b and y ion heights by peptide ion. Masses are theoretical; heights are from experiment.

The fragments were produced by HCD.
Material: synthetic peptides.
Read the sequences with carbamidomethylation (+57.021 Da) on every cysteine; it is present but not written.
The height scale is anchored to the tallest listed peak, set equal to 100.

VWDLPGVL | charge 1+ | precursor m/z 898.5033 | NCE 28
231.170:3 (y2)
286.155:9 (b2)
288.192:3 (y3)
385.245:100 (y4)
401.182:67 (b3)
498.329:9 (y5)
514.266:6 (b4)
611.319:3 (b5)
668.340:3 (b6)
767.409:9 (b7)

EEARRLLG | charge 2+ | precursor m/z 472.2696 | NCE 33
189.123:11 (y2)
259.092:5 (b2)
307.708:1 (y5^2)
321.670:22 (b5^2)
343.227:100 (y6^2)
378.212:8 (b6^2)
407.748:33 (y7^2)
434.754:14 (b7^2)
458.309:10 (y4)
486.231:2 (b4)

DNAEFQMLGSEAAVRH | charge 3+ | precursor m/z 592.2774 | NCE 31
156.077:38 (y1)
230.077:89 (b2)
241.645:2 (y4^2)
277.164:2 (y5^2)
301.114:26 (b3)
312.178:19 (y2)
341.685:2 (y6^2)
385.201:6 (y7^2)
411.246:14 (y3)
413.712:13 (y8^2)
430.157:12 (b4)
470.254:15 (y9^2)
482.283:22 (y4)
535.774:23 (y10^2)
553.320:31 (y5)
577.225:2 (b5)
599.803:13 (y11^2)
673.338:44 (y12^2)
682.363:20 (y6)
705.284:4 (b6)
737.859:18 (y13^2)
769.395:23 (y7)
773.378:19 (y14^2)
826.417:100 (y8)
939.501:46 (y9)
1070.541:30 (y10)
1198.600:4 (y11)

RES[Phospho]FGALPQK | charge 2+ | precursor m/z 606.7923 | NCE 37
147.113:33 (y1)
275.171:18 (y2)
286.151:17 (b2)
372.224:100 (y3)
453.149:5 (b3)
485.308:7 (y4)
657.239:17 (b5)
728.276:75 (b6)
841.360:55 (b7)
1066.472:4 (b9)

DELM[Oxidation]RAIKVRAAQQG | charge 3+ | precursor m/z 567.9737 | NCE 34
204.098:15 (y2)
245.077:55 (b2)
331.152:14 (b5^2)
358.161:7 (b3)
366.671:7 (b6^2)
429.251:2 (y8^2)
536.795:10 (b9^2)
599.362:3 (y11^2)
614.845:7 (b10^2)
630.332:7 (y6)
650.364:4 (b11^2)
661.297:6 (b5)
672.880:11 (y12^2)
685.882:28 (b12^2)
729.400:33 (y7)
732.334:21 (b6)
749.912:100 (b13^2)
845.419:16 (b7)
857.495:17 (y8)
970.579:2 (y9)
973.514:2 (b8)

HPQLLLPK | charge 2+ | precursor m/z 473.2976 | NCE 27
147.113:7 (y1)
235.119:23 (b2)
244.166:100 (y2)
295.176:2 (b5^2)
357.250:8 (y3)
363.178:1 (b3)
404.768:69 (y7^2)
470.334:3 (y4)
476.262:6 (b4)
583.418:7 (y5)
589.346:20 (b5)
702.430:60 (b6)
711.476:12 (y6)
799.482:3 (b7)
808.529:59 (y7)